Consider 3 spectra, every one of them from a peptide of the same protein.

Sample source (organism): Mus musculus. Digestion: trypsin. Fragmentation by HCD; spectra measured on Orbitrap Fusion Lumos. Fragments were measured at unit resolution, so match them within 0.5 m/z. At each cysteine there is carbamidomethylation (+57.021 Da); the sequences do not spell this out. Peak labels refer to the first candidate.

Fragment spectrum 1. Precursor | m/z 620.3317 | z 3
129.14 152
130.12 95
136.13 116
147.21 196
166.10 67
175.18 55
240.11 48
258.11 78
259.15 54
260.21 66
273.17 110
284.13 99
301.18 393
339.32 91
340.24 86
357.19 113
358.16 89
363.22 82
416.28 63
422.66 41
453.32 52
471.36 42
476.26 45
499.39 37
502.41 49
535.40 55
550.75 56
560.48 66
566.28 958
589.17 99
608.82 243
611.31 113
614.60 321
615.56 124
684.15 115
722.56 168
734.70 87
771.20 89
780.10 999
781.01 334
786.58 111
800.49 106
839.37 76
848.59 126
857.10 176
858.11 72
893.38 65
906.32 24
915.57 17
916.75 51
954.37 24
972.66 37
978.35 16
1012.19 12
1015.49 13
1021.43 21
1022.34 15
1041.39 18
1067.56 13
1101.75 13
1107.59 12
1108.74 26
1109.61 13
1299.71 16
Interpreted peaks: 129.14 is y1-H2O, 136.13 is imm(Y), 147.21 is y1, 260.21 is y2, 273.17 is a2, 301.18 is b2, 339.32 is b8 3+, 416.28 is b3, 422.66 is y6 2+, 502.41 is y4, 550.75 is y8 2+, 566.28 is y13 3+, 614.60 is prec-H2O 3+, 722.56 is y11 2+, 734.70 is b11-H2O 2+, 771.20 is y12-H2O 2+, 780.10 is y12 2+, 800.49 is b12 2+, 839.37 is y13-H2O 2+, 857.10 is b13 2+, 972.66 is y7, 1015.49 is b8
First choice: YHDTELQKWREIIK
Match confidence: confident, 99%

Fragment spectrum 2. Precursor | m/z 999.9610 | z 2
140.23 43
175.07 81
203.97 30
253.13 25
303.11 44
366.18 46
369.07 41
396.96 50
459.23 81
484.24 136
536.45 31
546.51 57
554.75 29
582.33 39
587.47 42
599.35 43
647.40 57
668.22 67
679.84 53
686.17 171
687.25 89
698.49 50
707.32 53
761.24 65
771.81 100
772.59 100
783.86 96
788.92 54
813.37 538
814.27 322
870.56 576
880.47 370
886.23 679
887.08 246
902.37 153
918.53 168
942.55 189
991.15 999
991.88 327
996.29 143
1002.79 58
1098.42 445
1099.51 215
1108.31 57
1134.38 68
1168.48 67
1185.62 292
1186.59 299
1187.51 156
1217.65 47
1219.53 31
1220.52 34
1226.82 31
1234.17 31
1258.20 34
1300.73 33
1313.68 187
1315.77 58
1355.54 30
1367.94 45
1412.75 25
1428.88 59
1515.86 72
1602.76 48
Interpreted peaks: 175.07 is y1, 303.11 is y2, 369.07 is a4, 396.96 is b4, 459.23 is y4, 484.24 is b5, 587.47 is y5, 668.22 is b7-H2O, 686.17 is b7, 687.25 is b7 M+1, 813.37 is y7, 870.56 is y16 2+, 991.15 is prec-H2O 2+, 991.88 is prec-NH3 2+, 1098.42 is y10, 1099.51 is y10 M+1, 1185.62 is y11, 1186.59 is b12, 1187.51 is b12 M+1, 1313.68 is y12, 1412.75 is b14, 1602.76 is y15
First choice: GSDHSSDKSPSTPEQGVQR
Match confidence: confident, 99%

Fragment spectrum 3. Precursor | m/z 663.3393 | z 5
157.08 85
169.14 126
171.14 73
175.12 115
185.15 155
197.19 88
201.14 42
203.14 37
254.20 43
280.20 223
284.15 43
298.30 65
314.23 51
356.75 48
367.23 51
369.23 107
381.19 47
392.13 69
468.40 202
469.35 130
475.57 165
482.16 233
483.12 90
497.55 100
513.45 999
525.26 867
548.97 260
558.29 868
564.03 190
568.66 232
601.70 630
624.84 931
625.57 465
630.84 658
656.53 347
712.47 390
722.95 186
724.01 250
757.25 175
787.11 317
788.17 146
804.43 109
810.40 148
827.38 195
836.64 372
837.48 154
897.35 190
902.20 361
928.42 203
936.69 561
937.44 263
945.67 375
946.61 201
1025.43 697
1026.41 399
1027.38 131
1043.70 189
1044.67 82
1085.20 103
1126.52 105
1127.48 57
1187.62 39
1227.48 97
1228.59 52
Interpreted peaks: 157.08 is y1-H2O or y2 2+, 175.12 is y1, 185.15 is y3 2+, 254.20 is b2, 369.23 is y3, 468.40 is y4, 513.45 is y9 2+, 558.29 is b14 3+, 564.03 is y10 2+, 601.70 is b10 2+ or b15 3+, 630.84 is b16 3+, 712.47 is y6 or b6, 787.11 is b13 2+, 827.38 is y7, 836.64 is b14 2+, 902.20 is b15 2+, 928.42 is y8, 936.69 is b16-H2O 2+, 945.67 is b16 2+, 1025.43 is y9, 1026.41 is y9 M+1, 1043.70 is b18 2+, 1085.20 is b19-H2O 2+, 1126.52 is y10, 1127.48 is y10 M+1, 1227.48 is y11, 1228.59 is y11 M+1
First choice: RPHAHLRVPHLEEVMSPVTTPTDEDVGHR
Match confidence: confident, 99%

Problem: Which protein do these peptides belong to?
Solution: Protein Aster-B (Gramd1b, Q80TI0).

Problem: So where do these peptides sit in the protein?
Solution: GSDHSSDKSPSTPEQGVQR (45-63), RPHAHLRVPHLEEVMSPVTTPTDEDVGHR (566-594), YHDTELQKWREIIK (688-701).

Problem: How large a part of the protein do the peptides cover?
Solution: Residues covered: 62; residues in the protein: 738; coverage: 8%.